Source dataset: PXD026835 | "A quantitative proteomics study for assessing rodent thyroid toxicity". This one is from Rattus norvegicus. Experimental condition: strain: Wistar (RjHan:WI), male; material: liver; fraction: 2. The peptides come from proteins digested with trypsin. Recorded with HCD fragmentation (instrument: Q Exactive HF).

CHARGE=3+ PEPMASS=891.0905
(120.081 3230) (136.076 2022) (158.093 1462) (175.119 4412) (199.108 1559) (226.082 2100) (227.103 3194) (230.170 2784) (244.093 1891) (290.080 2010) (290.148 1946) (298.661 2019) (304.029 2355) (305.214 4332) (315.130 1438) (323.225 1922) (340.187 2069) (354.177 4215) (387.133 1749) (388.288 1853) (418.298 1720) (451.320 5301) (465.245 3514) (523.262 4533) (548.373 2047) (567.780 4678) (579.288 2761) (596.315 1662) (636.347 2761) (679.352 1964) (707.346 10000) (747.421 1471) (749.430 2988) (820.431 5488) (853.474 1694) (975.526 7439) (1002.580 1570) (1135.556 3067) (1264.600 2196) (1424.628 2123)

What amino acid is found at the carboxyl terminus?
Arginine (R).

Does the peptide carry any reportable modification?
Yes, namely a TMTpro tag on the N-terminus, carbamidomethylation on C1, carbamidomethylation on C9 and carbamidomethylation on C11.

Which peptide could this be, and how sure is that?
(+304.21)-C(+57.02)NQIANELC(+57.02)EC(+57.02)PELLGSGFR (99%)

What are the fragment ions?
{"y1": 175.12, "y5": 523.26, "y6": 636.35, "y7": 749.43, "y9": 975.53, "y10": 1135.56, "y11": 1264.60, "y12": 1424.63, "b1": 465.25, "b2": 579.29, "b3": 707.35, "b4": 820.43, "y1-NH3": 158.09, "a3": 679.35, "internal-PE-CO": 199.11, "internal-NE-H2O": 226.08, "internal-PE": 227.10, "internal-NE": 244.09, "internal-C(+57.02)E": 290.08, "internal-ANE": 315.13, "internal-PEL": 340.19, "internal-EC(+57.02)P": 387.13, "imm F": 120.08, "cleaved tag": 305.21}

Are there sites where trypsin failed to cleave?
Count: 0.

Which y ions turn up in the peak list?
y1, y5, y6, y7, y9, y10, y11 and y12.